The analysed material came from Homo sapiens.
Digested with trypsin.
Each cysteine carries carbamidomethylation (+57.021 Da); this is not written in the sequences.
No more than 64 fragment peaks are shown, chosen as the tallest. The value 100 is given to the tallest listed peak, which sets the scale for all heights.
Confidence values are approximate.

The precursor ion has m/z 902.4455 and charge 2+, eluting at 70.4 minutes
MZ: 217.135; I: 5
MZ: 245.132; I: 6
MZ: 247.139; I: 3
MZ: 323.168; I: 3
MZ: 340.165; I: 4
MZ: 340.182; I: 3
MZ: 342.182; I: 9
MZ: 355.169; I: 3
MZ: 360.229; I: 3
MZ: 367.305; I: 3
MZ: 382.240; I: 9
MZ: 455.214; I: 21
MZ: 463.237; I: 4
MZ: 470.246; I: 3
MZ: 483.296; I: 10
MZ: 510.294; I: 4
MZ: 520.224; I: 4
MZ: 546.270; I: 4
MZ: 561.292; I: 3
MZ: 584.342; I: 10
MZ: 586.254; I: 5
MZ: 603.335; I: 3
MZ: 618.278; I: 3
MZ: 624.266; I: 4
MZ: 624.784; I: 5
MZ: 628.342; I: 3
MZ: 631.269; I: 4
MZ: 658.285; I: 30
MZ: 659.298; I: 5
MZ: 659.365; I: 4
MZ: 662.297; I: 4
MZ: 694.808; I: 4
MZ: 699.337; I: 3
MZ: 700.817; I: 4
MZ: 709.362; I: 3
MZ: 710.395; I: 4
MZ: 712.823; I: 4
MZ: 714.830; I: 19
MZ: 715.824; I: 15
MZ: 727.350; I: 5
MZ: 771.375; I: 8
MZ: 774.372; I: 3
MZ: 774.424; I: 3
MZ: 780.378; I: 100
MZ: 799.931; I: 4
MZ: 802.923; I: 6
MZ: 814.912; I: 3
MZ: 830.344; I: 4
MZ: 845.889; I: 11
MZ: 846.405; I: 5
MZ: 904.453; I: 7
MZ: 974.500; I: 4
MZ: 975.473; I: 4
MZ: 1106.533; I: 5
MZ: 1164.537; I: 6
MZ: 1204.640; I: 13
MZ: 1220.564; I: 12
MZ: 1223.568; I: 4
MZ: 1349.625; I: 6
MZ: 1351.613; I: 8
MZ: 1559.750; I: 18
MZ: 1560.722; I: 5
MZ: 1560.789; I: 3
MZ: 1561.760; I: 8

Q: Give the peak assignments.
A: y3 +HIL = 382.240 | y4 +T = 483.296 | y5 +T = 584.342 | y8 +NEF = 974.500 | y10 +DM = 1220.564 | y11 +E = 1349.625 | y13 +PL = 1559.750 | y13++ = 780.378 | y14++ +M = 845.889 | b2 +IM = 245.132 | b3 +P = 342.182 | b6 +LED = 699.337 | y13-H2O++ = 771.375 | a2 = 217.135 | internal TTH = 340.165 | internal PLED = 455.214 | internal PLEDM = 586.254

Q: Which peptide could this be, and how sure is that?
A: IMPLEDMNEFTTHIL, probable, 90%

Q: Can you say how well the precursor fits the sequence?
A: Since the calculated m/z is 902.4364, the error works out to +10.1 ppm.